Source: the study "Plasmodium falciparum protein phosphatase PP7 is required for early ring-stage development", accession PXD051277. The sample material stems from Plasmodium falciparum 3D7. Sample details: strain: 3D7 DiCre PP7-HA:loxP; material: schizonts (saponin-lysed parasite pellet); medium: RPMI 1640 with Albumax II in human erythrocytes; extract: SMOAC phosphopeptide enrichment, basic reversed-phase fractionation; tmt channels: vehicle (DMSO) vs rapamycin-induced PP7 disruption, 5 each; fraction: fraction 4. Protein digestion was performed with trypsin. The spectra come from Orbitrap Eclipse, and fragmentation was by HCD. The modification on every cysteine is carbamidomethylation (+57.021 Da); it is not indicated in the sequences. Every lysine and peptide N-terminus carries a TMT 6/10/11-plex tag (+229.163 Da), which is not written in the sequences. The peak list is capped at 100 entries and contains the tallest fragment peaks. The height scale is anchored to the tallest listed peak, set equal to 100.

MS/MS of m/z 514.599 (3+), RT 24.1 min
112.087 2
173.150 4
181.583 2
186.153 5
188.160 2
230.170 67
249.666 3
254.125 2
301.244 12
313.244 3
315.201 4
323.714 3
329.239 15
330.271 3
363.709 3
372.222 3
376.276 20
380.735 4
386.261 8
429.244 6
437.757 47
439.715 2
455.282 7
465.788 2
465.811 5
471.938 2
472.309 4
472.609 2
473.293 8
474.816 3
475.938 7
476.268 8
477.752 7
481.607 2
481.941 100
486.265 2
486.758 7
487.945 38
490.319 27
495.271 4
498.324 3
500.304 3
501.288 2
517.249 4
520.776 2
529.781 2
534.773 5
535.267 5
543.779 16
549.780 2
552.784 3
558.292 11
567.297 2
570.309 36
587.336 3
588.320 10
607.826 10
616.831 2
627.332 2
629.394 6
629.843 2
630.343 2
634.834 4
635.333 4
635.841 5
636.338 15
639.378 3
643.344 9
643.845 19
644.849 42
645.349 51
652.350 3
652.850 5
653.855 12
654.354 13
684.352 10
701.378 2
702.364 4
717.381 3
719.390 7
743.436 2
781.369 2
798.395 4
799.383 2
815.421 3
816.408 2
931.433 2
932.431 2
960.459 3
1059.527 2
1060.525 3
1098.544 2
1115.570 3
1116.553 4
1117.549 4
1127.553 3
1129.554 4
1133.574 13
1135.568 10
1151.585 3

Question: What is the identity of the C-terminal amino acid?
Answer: K (lysine).

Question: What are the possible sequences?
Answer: {"VGS[+79.9663]DNNRNK": "99%"}

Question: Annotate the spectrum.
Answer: 376.276: y1, 490.319: y2, 323.714: y3^2, 380.735: y4^2, 437.757: y5^2, 495.271: y6^2, 329.239: b1, 386.261: b2, 472.309: y2-H2O, 473.293: y2-NH3, 629.394: y3-NH3, 315.201: y3-NH3^2, 743.436: y4-NH3, 372.222: y4-NH3^2, 429.244: y5-NH3^2, 486.265: y6-H2O^2, 486.758: y6-NH3^2, 529.781: y7-H3PO4^2, 1115.570: y8-H3PO4, 558.292: y8-H3PO4^2, 455.282: b3-H3PO4, 570.309: b4-H3PO4, 684.352: b5-H3PO4, 798.395: b6-H3PO4, 477.752: b7-H3PO4^2, 534.773: b8-H3PO4^2, 301.244: a1, 481.941: precursor-H3PO4^3, 112.087: immonium R-NH3, 230.170: intact tag

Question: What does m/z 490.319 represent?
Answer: The ion observed at m/z 490.319 is y2. It represents the last 2 residues (NK), charge 1+.

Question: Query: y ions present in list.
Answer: y1, y2, y3, y4, y5 and y6.

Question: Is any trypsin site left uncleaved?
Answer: The sequence shows 1: after R7.

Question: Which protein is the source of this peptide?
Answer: Uncharacterized protein (PF3D7_0203600, O96137), residues 178 to 186.